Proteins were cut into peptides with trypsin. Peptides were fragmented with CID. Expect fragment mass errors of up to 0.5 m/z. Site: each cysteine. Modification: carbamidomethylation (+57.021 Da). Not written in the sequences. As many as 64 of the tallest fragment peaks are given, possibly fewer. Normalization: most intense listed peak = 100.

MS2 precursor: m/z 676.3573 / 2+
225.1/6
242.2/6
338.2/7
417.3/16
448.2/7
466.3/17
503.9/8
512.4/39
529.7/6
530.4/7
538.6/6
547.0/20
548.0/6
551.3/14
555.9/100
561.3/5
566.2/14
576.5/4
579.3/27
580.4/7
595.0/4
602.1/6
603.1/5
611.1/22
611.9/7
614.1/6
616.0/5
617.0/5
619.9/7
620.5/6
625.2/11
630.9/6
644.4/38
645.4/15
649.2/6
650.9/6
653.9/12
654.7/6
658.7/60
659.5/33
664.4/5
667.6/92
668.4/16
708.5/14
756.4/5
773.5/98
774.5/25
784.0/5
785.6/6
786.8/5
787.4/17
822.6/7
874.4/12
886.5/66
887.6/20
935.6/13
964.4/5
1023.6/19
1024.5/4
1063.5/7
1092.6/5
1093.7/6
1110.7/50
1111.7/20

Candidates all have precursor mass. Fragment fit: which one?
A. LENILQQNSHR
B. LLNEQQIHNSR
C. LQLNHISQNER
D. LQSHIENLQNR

Choice D, LQSHIENLQNR. The matched b and y ions number 1 for A, 1 for B, 4 for C and 17 for D.

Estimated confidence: near certain
Peak labels: y3 417.3, y4 530.4, y5 644.4, y6 773.5, y7 886.5, y8 1023.6, y9 1110.7, y9^2 555.9, y10^2 619.9, b2 242.2, b4 466.3, b5 579.3, b6 708.5, b7 822.6, b8 935.6, b9 1063.5, y6-17 756.4, y9-18 1092.6, y9-17 1093.7, y9-18^2 547.0, y10-18^2 611.1, b4-18 448.2, b5-18 561.3, a5 551.3, y8^2 or y4-18 512.4, p-18^2 667.6, b5 M+1 580.4, y5 M+1 645.4, y6 M+1 774.5, y7 M+1 887.6, y8 M+1 1024.5, y9 M+1 1111.7